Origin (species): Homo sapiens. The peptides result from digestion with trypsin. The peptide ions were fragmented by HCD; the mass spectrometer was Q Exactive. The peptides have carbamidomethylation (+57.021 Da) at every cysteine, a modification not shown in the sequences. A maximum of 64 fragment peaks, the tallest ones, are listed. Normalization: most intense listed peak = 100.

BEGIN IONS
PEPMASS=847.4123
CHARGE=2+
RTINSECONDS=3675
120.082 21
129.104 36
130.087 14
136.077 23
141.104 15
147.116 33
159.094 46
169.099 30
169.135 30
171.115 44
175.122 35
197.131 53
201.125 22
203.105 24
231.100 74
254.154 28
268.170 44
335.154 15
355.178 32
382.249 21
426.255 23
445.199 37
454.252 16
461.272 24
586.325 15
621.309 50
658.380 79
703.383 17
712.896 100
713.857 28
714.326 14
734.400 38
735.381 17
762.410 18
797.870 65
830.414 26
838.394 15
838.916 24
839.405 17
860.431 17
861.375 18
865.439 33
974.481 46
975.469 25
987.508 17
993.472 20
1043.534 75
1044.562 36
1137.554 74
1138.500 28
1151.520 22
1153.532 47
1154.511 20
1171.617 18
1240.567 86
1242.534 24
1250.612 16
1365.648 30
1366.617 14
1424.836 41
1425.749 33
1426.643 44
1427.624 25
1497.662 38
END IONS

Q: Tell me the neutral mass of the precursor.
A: 1692.810 Da, from (m/z − 1.00728) × 2.

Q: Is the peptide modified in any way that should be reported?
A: No modifications to list.

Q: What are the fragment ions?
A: 147.116 [y1], 461.272 [y5], 621.309 [y6], 734.400 [y7], 865.439 [y8], 1153.532 [y10], 1240.567 [y11], 1426.643 [y12], 1497.662 [y13], 797.870 [y14 2+], 197.131 [b2], 268.170 [b3], 454.252 [b4], 129.104 [y1-H2O], 130.087 [y1-NH3], 169.135 [a2], 426.255 [a4], 838.394 [p-H2O 2+], 159.094 [imm W]

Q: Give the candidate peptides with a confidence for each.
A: VPAWSCQMICGSGLK (confidence 99%)

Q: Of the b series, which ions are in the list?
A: b2, b3 and b4.